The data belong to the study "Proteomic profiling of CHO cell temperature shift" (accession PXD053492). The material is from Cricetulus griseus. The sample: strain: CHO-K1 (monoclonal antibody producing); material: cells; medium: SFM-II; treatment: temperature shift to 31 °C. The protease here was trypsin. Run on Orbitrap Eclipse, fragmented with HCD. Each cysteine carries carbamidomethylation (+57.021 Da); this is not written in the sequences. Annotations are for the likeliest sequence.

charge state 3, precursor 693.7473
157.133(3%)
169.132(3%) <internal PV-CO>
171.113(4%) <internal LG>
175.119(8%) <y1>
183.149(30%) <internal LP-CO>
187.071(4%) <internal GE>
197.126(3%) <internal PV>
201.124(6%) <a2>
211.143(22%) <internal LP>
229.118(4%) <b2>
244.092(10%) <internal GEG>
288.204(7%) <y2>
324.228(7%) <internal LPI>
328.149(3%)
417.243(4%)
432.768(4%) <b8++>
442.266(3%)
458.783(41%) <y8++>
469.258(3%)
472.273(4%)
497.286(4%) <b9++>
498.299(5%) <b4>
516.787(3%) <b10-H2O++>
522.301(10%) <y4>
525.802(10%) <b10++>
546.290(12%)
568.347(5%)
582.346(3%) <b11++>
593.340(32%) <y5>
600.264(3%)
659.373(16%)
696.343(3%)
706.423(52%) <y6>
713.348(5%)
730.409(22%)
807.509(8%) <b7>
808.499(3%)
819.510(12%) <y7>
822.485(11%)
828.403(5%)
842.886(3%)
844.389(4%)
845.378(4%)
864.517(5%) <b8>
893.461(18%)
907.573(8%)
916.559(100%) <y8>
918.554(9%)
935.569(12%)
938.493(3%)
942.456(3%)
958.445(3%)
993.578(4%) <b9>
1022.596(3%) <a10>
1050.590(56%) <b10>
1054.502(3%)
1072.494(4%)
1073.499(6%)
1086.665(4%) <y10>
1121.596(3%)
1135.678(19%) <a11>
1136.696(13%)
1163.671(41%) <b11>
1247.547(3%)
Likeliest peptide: IDLRPVLGEGLPILASFLR (0.99)
Modifications: none | Precursor mass error: -2.5 ppm | Cleavages seen: 13 of 18 | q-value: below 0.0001 | Residues whose order the peaks leave open: I1-D2, L3-R4, P5-L7, S16-F17
Probable co-eluting peptide: GAGGEDLIMLDIYAIEELR (3+, m/z 693.35): 417.243 = y3, 546.290 = y4, 600.264 = b7, 659.373 = y5, 713.348 = b8, 730.409 = y6, 844.389 = b9, 1072.494 = b11